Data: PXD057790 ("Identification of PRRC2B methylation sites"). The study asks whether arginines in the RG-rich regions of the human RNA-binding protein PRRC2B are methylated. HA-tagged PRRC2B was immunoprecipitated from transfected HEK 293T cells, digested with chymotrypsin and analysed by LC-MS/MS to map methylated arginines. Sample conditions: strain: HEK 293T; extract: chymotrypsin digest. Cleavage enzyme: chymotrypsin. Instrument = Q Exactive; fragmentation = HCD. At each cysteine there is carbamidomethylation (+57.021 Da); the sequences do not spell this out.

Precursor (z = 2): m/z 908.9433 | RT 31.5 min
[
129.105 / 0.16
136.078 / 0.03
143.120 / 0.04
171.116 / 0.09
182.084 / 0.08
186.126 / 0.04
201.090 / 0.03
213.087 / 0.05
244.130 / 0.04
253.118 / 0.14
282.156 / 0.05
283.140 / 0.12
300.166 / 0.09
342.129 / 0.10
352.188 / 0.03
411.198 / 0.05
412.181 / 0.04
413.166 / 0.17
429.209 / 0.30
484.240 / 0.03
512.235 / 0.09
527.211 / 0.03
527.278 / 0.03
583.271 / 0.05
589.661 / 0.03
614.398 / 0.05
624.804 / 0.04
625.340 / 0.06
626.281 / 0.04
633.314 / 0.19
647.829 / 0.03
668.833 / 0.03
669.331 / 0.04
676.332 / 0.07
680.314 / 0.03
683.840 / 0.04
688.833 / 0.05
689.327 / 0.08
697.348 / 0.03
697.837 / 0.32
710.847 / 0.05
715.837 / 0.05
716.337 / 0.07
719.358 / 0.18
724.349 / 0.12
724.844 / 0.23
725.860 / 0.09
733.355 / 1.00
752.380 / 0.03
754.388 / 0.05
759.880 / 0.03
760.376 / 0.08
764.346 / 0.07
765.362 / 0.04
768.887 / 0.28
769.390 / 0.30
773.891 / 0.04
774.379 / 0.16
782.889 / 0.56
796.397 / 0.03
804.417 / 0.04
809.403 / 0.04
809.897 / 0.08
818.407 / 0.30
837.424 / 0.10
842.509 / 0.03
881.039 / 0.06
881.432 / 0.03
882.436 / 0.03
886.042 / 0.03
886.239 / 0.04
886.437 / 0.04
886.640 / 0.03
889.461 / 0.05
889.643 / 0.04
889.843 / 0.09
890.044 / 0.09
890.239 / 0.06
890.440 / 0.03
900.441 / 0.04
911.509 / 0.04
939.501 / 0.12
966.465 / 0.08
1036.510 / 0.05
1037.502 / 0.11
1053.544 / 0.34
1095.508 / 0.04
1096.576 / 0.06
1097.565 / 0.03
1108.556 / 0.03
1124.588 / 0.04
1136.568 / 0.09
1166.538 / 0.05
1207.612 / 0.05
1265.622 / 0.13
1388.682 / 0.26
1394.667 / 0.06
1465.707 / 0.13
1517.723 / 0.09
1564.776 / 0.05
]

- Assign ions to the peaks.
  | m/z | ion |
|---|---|
| 182.08 | y1 +Y |
| 253.12 | y2 +A |
| 352.19 | y3 +V |
| 764.35 | y7 |
| 1388.68 | y13 |
| 1517.72 | y14 +E |
| 300.17 | b3 +NGK |
| 429.21 | b4 +E |
| 769.39 | b7 +PSR |
| 939.50 | b9 +GI |
| 1053.54 | b10 +N |
| 527.28 | b10++ |
| 1265.62 | b12 +PD |
| 633.31 | b12++ |
| 1394.67 | b13 +E |
| 697.84 | b13++ |
| 1465.71 | b14 +A |
| 733.36 | b14++ |
| 1564.78 | b15 +V |
| 782.89 | b15++ |
| 818.41 | b16++ +A |
| 282.16 | b3-H2O |
| 283.14 | b3-NH3 |
| 411.20 | b4-H2O |
| 412.18 | b4-NH3 |
| 1036.51 | b10-NH3 |
| 624.80 | b12-NH3++ |
| 688.83 | b13-H2O++ |
| 689.33 | b13-NH3++ |
| 724.35 | b14-H2O++ |
| 724.84 | b14-NH3++ |
| 773.89 | b15-H2O++ |
| 774.38 | b15-NH3++ |
| 809.90 | b16-NH3++ |
| 911.51 | a9 |
| 213.09 | internal PD |
| 342.13 | internal PDE |
| 413.17 | internal PDEA |
| 512.24 | internal PDEAV |
| 583.27 | internal PDEAVA |
| 625.34 | internal PSRGIN |
| 136.08 | imm(Y) |

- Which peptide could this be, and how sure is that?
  {"NGKEPSRGINPDEAVAY": 0.99}